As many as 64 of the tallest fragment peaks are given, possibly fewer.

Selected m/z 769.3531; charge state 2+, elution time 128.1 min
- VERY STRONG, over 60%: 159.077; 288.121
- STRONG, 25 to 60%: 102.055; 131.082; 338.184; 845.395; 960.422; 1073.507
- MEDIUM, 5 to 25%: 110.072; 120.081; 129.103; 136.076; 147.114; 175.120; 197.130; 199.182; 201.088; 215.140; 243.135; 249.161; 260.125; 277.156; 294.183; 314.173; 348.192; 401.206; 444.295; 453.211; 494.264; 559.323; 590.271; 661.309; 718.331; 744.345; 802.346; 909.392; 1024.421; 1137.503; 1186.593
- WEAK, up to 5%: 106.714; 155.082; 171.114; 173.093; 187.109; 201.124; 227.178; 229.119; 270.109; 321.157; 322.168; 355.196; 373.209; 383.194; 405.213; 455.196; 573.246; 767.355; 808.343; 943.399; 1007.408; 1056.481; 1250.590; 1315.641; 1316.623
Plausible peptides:
1. SAELLDTM[Oxidation]AHDYR | almost certain
Elemental formula: C64H100N18O24S
Theoretical neutral mass: 1536.6879 Da
Explained intensity: 82%
Bond coverage: 11 of 12
Measured neutral mass: 1536.692 Da
Residues whose order the peaks leave open: S1-A2
Labelled peaks: 288.12 b3 | 159.08 b2 | 338.18 y2 | 960.42 y8-64 | 131.08 a2 | 1073.51 y9-64 | 845.40 y7-64 | 102.06 imm E | 1024.42 y8 | 175.12 y1 | 136.08 imm Y | 1137.50 y9 | 661.31 y5 | 401.21 b4 | 215.14 int. EL-28 | 1186.59 y10-64 | 201.09 int. AE | 590.27 y4 | 110.07 imm H | 453.21 y3 | 909.39 y7 | 243.14 int. EL | 744.35 y6-64 | 199.18 int. LL-28 | 260.13 a3 | 314.17 int. AEL | 808.34 y6 | 373.21 a4 | 1315.64 y11-64 | 270.11 b3-18 | 201.12 int. LD-28 | 321.16 y2-17 | 1250.59 y10 | 383.19 b4-18 | 173.09 int. AE-28 | 573.25 y4-17 | 229.12 int. LD | 227.18 int. LL | 455.20 y7(2+)

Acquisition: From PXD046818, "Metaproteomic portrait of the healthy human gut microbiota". enzyme=trypsin. Instrument: orbitrap (fragmentation by HCD).